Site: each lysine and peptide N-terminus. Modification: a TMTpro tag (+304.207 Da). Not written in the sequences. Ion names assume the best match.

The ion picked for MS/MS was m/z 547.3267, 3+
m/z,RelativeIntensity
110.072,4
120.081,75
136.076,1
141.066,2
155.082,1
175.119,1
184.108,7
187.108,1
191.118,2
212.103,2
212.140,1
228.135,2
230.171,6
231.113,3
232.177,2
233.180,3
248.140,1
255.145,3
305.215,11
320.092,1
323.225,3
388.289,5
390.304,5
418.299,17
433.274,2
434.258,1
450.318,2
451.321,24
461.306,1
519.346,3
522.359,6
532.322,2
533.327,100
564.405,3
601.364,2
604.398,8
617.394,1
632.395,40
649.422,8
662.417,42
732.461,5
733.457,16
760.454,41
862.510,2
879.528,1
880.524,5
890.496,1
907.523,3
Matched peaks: 451.321 -> y1+, 522.359 -> y2+, 662.417 -> y4+, 733.457 -> y5+, 880.524 -> y6+, 418.299 -> b1+, 533.327 -> b2+, 632.395 -> b3+, 760.454 -> b4+, 907.523 -> b5+, 862.510 -> y6-H2O+, 890.496 -> b5-NH3+, 390.304 -> a1+, 604.398 -> a3+, 732.461 -> a4+, 879.528 -> a5+, 141.066 -> int(GT[Dehydrated]), 155.082 -> int(T[Dehydrated]A), 212.103 -> int(AGT[Dehydrated]), 228.135 -> int(VQ), 120.081 -> immonium F, 305.215 -> cleaved tag
Sequence: LDVQFAGT[Dehydrated]AK
ID confidence: highly likely
Mods: dehydration on T8
Calculated monoisotopic mass: 1638.9590 Da
Precursor mass error: -0.5 ppm
Explained intensity: 85%
Backbone bonds with an ion: 8 of 9
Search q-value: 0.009
Precursor neutral mass: 1638.958 Da

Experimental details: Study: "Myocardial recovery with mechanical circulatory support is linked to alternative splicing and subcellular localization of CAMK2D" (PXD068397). The sample comes from Homo sapiens. Digestion enzyme: trypsin. These spectra were measured on Q Exactive HF-X. Note that fragments of known charge are reported as if singly charged.